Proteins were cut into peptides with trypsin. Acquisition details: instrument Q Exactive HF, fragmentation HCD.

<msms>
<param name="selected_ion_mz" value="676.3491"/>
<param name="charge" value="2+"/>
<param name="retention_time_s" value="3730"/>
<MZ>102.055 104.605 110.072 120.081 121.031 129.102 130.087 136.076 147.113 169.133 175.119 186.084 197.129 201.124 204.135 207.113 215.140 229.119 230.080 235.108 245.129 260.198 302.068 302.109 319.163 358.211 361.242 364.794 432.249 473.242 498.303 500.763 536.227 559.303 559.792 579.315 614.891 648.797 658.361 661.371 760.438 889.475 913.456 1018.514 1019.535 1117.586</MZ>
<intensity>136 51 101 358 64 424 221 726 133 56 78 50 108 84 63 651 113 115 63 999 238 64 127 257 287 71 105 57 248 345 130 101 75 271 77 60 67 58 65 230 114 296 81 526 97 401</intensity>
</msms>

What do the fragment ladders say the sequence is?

The neutral mass of the precursor (m/z 676.3491, 2+) is 1350.684 Da.

Stepping through the y ions from the C-terminus, beginning from water plus a proton (19.018):
y1 147.113: +128.095 = K
y2 260.198: +113.085 = L/I
y3 361.242: +101.044 = T
y4 498.303: +137.061 = H
y5 661.371: +163.068 = Y
y6 760.438: +99.067 = V
y7 889.475: +129.037 = E
y8 1018.514: +129.039 = E
y9 1117.586: +99.072 = V
Step from the final y ion to the whole peptide (MH+): 234.10 = possibly A + Y, or F + S, or H + P

Putting the steps together: [gap 234.10]VEEVYHTLK. This is not a full sequence. L = Leu or Ile.

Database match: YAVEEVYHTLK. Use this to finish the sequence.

234.10: YA, 234.100 by calculation
Calculated mass 1350.682 Da; observed 1350.684 Da.

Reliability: confident
Matched peaks: 235.108 is b2, 136.076 is Imm-Y, 207.113 is a2, 1018.514 is y8, 129.102 is y1-H2O, 1117.586 is y9, 889.475 is y7, 559.303 is y9++, 661.371 is y5, 130.087 is y1-NH3, 102.055 is Imm-E, 147.113 is y1, 498.303 is y4, 229.119 is VE internal, 760.438 is y6, 215.140 is TL internal, 197.129 is TL-H2O internal, 361.242 is y3, 110.072 is Imm-H, 500.763 is y8-H2O++, 201.124 is VE-CO internal, 260.198 is y2